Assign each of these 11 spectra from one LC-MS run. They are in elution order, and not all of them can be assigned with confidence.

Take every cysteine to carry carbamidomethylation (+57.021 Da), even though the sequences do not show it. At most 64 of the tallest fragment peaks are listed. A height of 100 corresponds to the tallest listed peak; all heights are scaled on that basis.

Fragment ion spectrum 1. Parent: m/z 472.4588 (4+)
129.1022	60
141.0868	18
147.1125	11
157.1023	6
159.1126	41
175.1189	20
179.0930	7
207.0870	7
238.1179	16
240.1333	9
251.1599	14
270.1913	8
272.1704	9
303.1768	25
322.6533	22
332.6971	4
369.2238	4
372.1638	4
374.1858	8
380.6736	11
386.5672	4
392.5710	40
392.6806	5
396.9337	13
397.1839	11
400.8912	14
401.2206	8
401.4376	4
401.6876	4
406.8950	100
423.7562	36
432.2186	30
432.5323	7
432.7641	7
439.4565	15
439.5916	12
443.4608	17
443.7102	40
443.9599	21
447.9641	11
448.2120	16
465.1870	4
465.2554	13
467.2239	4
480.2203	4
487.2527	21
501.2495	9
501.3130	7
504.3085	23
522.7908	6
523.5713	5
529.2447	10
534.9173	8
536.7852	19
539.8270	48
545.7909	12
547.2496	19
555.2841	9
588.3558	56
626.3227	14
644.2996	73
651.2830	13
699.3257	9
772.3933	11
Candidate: SVS[Phospho]HGSNHTQKPDEQR, probability 30% or SVSHGS[Phospho]NHTQKPDEQR, probability 30% or S[Phospho]VSHGSNHTQKPDEQR, probability 30%
Protein match: Protein PRRC2C (PRRC2C, Q9Y520)
Matched peaks for the leading candidate: 175.1189 y1, 303.1768 y2, 432.2186 y3, 547.2496 y4, 644.2996 y5, 322.6533 y5^2, 772.3933 y6, 501.2495 y8^2, 651.2830 b7-H3PO4, 159.1126 a2, 447.9641 prec-H3PO4^4, 448.2120 prec-H3PO4^4+i

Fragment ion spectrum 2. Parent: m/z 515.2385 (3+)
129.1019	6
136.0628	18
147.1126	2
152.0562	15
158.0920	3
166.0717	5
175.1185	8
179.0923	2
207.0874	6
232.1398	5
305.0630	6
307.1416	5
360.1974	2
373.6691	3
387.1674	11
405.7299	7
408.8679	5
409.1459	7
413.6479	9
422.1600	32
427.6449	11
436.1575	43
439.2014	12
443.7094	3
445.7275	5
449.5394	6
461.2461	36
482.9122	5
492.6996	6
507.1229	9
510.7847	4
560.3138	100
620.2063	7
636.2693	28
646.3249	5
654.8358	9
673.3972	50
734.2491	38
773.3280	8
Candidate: HS[Phospho]SDINHLVTQGR, probability 98%
Modifications: phosphorylation on S2; Protein match: Formin-binding protein 1-like (FNBP1L, Q5T0N5); Residues the ladder does not order: H1-S2, S3-D4
Matched peaks: 175.1185 y1, 232.1398 y2, 360.1974 y3, 461.2461 y4, 560.3138 y5, 673.3972 y6, 405.7299 y7^2, 305.0630 b2, 507.1229 b4, 620.2063 b5, 734.2491 b6, 436.1575 b7^2, 492.6996 b8^2, 158.0920 y1-NH3, 510.7847 y9-NH3^2, 654.8358 y12-H3PO4^2, 207.0874 b2-H3PO4, 409.1459 b4-H3PO4, 636.2693 b6-H3PO4, 773.3280 b7-H3PO4, 387.1674 b7-H3PO4^2, 427.6449 b7-NH3^2, 443.7094 b8-H3PO4^2

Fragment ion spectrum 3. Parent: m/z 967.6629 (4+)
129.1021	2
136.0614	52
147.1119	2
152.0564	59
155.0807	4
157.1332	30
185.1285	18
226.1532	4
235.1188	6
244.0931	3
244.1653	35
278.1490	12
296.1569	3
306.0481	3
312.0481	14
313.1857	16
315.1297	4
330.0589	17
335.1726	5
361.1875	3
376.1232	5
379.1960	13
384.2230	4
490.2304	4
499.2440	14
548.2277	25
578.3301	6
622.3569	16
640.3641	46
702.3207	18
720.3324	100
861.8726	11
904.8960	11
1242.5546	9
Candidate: ALQADSPHSSSGMSEVHSPGEHSGQSQGPPT[Phospho]PPTT[Phospho]PK, probability 25% or ALQADSPHSSSGMSEVHSPGEHSGQSQGPPT[Phospho]PPT[Phospho]TPK, probability 10% or ALQADSPHSSSGMSEVHSPGEHSGQS[Phospho]QGPPTPPTT[Phospho]PK, probability 10% or ALQADSPHSSSGMSEVHS[Phospho]PGEHSGQSQGPPTPPTT[Phospho]PK, probability 5%
Matched peaks for the leading candidate: 147.1119 y1, 244.1653 y2, 720.3324 y6, 548.2277 y9^2, 185.1285 b2, 313.1857 b3, 384.2230 b4, 499.2440 b5, 904.8960 b18^2, 129.1021 y1-H2O, 226.1532 y2-H2O, 622.3569 y6-H3PO4, 702.3207 y6-H2O, 296.1569 b3-NH3, 157.1332 a2, 155.0807 int PG, 235.1188 int PH, 315.1297 int QAD, 376.1232 int PPT[Phospho]

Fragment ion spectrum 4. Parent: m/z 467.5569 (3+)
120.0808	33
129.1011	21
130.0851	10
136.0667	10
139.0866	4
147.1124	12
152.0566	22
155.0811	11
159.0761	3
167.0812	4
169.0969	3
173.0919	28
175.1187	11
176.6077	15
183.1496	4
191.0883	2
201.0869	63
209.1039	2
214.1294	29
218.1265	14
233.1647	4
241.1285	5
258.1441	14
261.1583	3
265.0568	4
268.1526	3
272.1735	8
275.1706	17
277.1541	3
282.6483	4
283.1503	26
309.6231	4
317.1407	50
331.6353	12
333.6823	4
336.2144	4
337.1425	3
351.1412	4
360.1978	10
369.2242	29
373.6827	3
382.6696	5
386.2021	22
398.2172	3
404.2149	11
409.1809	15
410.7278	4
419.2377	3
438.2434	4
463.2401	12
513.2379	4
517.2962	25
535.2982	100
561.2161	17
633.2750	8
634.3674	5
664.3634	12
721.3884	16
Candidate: RGS[Phospho]PTTGFIEQK, probability 95%
Modifications: phosphorylation on S3; Protein match: Protein FAM83H (FAM83H, Q6ZRV2); Residues the ladder does not order: R1-G2, S3-T6
Matched peaks: 147.1124 y1, 275.1706 y2, 404.2149 y3, 517.2962 y4, 664.3634 y5, 721.3884 y6, 214.1294 b2, 129.1011 y1-H2O, 130.0851 y1-NH3, 258.1441 y2-NH3, 386.2021 y3-H2O, 283.1503 b3-H3PO4, 561.2161 b5-H2O, 241.1285 b5-H3PO4^2, 331.6353 b6-H2O^2, 120.0808 imm. F

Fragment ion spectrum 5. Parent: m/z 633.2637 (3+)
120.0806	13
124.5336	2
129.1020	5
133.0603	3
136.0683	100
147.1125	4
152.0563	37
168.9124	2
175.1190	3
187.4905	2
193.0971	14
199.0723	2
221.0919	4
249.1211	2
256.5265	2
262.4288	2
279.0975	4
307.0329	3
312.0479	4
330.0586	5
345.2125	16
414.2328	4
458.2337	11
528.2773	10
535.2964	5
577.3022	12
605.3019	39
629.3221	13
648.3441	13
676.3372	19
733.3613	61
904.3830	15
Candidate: RAETFAGYDCTNS[Phospho]PTK, probability 98%
Modifications: phosphorylation on S13; Protein match: Rho guanine nucleotide exchange factor 18 (ARHGEF18, Q6ZSZ5); Residues the ladder does not order: R1-T4, Y8-S13, P14-T15
Matched peaks: 147.1125 y1, 345.2125 y3, 458.2337 b4, 605.3019 b5, 676.3372 b6, 733.3613 b7, 129.1020 y1-H2O, 414.2328 y4-H3PO4, 528.2773 y5-H3PO4, 629.3221 y6-H3PO4, 904.3830 y8-H3PO4, 648.3441 a6, 193.0971 int GY-CO, 221.0919 int GY, 249.1211 int TF, 279.0975 int YD, 120.0806 imm. F

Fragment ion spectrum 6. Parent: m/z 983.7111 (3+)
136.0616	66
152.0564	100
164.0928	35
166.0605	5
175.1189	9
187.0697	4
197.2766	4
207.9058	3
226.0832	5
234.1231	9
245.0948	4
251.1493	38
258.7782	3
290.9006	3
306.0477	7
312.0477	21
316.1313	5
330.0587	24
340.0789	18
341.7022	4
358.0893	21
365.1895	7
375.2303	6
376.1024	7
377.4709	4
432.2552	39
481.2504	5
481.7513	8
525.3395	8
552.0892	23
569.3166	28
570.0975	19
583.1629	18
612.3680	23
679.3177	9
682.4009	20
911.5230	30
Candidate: not identified

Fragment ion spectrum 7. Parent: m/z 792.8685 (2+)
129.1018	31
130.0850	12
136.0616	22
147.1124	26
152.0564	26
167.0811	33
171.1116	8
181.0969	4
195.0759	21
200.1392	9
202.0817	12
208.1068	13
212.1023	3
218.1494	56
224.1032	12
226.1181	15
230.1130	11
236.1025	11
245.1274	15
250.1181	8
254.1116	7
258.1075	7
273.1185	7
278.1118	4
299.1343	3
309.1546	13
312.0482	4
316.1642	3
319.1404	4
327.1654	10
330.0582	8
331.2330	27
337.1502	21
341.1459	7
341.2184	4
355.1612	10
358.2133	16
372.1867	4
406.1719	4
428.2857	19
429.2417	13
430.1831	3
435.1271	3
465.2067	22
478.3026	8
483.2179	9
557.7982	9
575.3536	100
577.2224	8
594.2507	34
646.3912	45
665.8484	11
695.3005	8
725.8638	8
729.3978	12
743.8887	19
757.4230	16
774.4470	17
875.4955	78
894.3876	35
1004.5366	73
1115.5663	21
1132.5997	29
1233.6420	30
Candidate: SS[Phospho]PTQETQAPFIAK, probability 85% or S[Phospho]SPTQETQAPFIAK, probability 10%
Modifications: phosphorylation on S2; Protein match: Isoform 5 of Zinc finger protein 185 (ZNF185, O15231-5); Residues the ladder does not order: S1-S2
Matched peaks for the leading candidate: 147.1124 y1, 218.1494 y2, 331.2330 y3, 478.3026 y4, 575.3536 y5, 646.3912 y6, 774.4470 y7, 875.4955 y8, 1004.5366 y9, 1132.5997 y10, 1233.6420 y11, 665.8484 y12^2, 129.1018 y1-H2O, 130.0850 y1-NH3, 200.1392 y2-H2O, 757.4230 y7-NH3, 429.2417 y8-H2O^2, 1115.5663 y10-NH3, 557.7982 y10-H2O^2, 254.1116 b3-H3PO4, 355.1612 b4-H3PO4, 435.1271 b4-H2O, 483.2179 b5-H3PO4, 212.1023 int TQ-H2O, 230.1130 int TQ, 245.1274 int PF, 258.1075 int QE, 309.1546 int PTQ-H2O, 316.1642 int APF, 327.1654 int PTQ, 358.2133 int PFI

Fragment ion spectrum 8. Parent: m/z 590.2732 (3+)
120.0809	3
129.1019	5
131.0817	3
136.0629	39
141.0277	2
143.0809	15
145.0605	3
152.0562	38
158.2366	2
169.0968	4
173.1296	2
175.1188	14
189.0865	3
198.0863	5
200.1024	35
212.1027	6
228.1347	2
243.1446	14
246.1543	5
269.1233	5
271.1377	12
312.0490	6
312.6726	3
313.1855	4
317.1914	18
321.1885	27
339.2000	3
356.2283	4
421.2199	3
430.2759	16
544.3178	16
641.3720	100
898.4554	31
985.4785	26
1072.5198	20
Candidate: AAGALGSASSGS[Phospho]MPNLAAR, probability 95%
Modifications: phosphorylation on S12; Protein match: FERM domain-containing protein 4A (FRMD4A, Q9P2Q2); Residues the ladder does not order: L5-M13
Matched peaks: 175.1188 y1, 246.1543 y2, 317.1914 y3, 430.2759 y4, 544.3178 y5, 641.3720 y6, 321.1885 y6^2, 143.0809 b2, 200.1024 b3, 271.1377 b4, 312.6726 y6-NH3^2, 421.2199 y8-H3PO4^2, 898.4554 y9-H3PO4, 985.4785 y10-H3PO4, 1072.5198 y11-H3PO4, 243.1446 a4, 145.0605 int GS, 212.1027 int PN, 228.1347 int NL, 313.1855 int AGAL

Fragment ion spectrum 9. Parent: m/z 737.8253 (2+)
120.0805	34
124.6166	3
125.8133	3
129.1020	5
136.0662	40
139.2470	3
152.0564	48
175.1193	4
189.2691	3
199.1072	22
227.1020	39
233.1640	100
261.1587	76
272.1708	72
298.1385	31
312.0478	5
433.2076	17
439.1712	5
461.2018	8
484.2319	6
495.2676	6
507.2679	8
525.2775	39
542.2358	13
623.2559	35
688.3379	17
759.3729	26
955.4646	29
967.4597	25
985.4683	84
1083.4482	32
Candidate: FLMPEAYPSS[Phospho]PR, probability 95%
Modifications: phosphorylation on S10; Protein match: Signal-induced proliferation-associated 1-like protein 1 (SIPA1L1, O43166); Residues the ladder does not order: F1-L2, P4-Y7, P8-S9
Matched peaks: 175.1193 y1, 272.1708 y2, 439.1712 y3, 623.2559 y5, 1083.4482 y9, 542.2358 y9^2, 261.1587 b2, 525.2775 y5-H3PO4, 688.3379 y6-H3PO4, 759.3729 y7-H3PO4, 985.4683 y9-H3PO4, 233.1640 a2, 199.1072 int PE-CO, 227.1020 int PE, 298.1385 int PEA, 461.2018 int PEAY, 120.0805 imm. F

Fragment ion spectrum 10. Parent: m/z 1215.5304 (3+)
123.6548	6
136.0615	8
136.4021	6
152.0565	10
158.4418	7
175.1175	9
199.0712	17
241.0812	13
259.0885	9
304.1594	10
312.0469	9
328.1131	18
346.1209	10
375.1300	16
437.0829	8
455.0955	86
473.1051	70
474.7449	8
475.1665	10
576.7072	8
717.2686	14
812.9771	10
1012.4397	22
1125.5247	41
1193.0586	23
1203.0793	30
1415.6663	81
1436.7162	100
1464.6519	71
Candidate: DTEEQNPETVNWEDRPST[Phospho]PTILGYEVMEER, probability 55% or DTEEQNPETVNWEDRPS[Phospho]TPTILGYEVMEER, probability 20% or DTEEQNPET[Phospho]VNWEDRPSTPTILGYEVMEER, probability 10%
Protein match: Sorting nexin-16 (SNX16, P57768)
Matched peaks for the leading candidate: 175.1175 y1, 304.1594 y2, 1012.4397 y8, 1125.5247 y9, 1436.7162 y12, 1464.6519 y24^2, 346.1209 b3, 475.1665 b4, 717.2686 b6, 1415.6663 y24-H3PO4^2, 199.0712 b2-H2O, 328.1131 b3-H2O

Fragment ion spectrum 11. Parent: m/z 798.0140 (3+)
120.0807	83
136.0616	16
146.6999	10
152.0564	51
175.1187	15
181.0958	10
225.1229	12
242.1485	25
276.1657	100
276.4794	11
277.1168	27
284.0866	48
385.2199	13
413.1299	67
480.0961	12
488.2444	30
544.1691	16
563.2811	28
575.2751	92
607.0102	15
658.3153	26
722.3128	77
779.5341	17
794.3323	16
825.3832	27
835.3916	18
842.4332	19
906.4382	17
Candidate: LQLSDEES[Phospho]VFEEALM[Oxidation]SPDTR, probability 55% or LQLS[Phospho]DEESVFEEALM[Oxidation]SPDTR, probability 30%
Protein match: Pleckstrin homology-like domain family B member 2 (PHLDB2, Q86SQ0)
Matched peaks for the leading candidate: 175.1187 y1, 276.1657 y2, 488.2444 y4, 575.2751 y5, 722.3128 y6, 835.3916 y7, 906.4382 y8, 242.1485 b2, 658.3153 y6-CH4SO, 842.4332 y8-CH4SO, 225.1229 b2-NH3, 277.1168 int FE, 120.0807 imm. F

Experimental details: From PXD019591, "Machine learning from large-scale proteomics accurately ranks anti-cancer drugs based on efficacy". Species of origin: Homo sapiens. The sample: material: cancer cell line. Proteins were digested with trypsin. Spectra from Q Exactive Plus.